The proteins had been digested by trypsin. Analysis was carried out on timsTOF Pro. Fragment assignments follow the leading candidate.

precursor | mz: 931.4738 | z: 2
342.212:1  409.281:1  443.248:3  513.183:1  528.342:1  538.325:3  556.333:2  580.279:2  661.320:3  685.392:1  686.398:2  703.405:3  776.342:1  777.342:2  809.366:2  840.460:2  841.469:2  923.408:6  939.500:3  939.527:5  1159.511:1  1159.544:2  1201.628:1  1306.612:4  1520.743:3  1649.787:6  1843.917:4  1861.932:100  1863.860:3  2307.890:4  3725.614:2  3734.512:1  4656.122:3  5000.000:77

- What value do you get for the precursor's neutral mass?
  1860.933 Da, from (m/z − 1.00728) × 2.

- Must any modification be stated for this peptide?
  No modification to report.

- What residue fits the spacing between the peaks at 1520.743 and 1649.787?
  The observed gap, 129.044, agrees with the residue mass of glutamate (E), 129.043.

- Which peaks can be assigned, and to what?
  m/z 661.320: y(6)
m/z 776.342: y(7)
m/z 923.408: y(8)
m/z 1159.544: y(10)
m/z 580.279: y(10)^2
m/z 1306.612: y(11)
m/z 1520.743: y(13)
m/z 1649.787: y(14)
m/z 443.248: b(4)
m/z 556.333: b(5)
m/z 703.405: b(6)
m/z 840.460: b(7)
m/z 939.527: b(8)
m/z 1201.628: b(10)
m/z 538.325: b(5)-H2O
m/z 685.392: b(6)-H2O
m/z 528.342: a(5)
m/z 1861.932: parent
m/z 841.469: b(7) 13C

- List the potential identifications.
  LVETLFHVFDLDNDGK
Estimated confidence: 99%

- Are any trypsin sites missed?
  It has none.

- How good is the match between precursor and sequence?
  Calc. m/z 931.4702, error +3.9 ppm.

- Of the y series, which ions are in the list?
  y6, y7, y8, y10, y11, y13 and y14.